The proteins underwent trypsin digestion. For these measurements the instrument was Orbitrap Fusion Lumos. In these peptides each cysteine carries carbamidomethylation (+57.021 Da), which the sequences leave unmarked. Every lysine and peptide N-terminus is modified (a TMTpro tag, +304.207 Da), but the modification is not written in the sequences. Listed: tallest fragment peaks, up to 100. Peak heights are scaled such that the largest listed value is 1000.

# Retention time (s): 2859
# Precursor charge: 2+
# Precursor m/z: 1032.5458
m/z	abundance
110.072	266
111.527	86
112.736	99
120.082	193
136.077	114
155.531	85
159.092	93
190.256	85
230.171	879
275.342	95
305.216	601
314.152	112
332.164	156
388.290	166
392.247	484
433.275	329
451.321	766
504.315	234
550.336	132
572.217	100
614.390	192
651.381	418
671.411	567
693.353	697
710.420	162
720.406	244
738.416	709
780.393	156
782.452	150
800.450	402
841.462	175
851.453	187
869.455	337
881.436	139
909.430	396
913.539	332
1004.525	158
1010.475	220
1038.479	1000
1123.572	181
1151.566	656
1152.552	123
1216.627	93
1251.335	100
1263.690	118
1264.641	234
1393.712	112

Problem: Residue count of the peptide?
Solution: A total of 12 residues.

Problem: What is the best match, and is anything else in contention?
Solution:
1) SWDSEEILEGYK (very high, 99%)

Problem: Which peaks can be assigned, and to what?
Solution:
- 1038.48: b6
- 451.32: y1
- 693.35: b3
- 1151.57: b7
- 305.22: whole tag
- 671.41: y3
- 392.25: b1
- 800.45: y4
- 909.43: b5
- 913.54: y5
- 1264.64: b8
- 1010.48: a6
- 614.39: y2
- 1123.57: a7
- 780.39: b4
- 782.45: y4-H2O
- 881.44: a5
- 550.34: a2
- 136.08: immonium Y
- 1393.71: b9
- 159.09: immonium W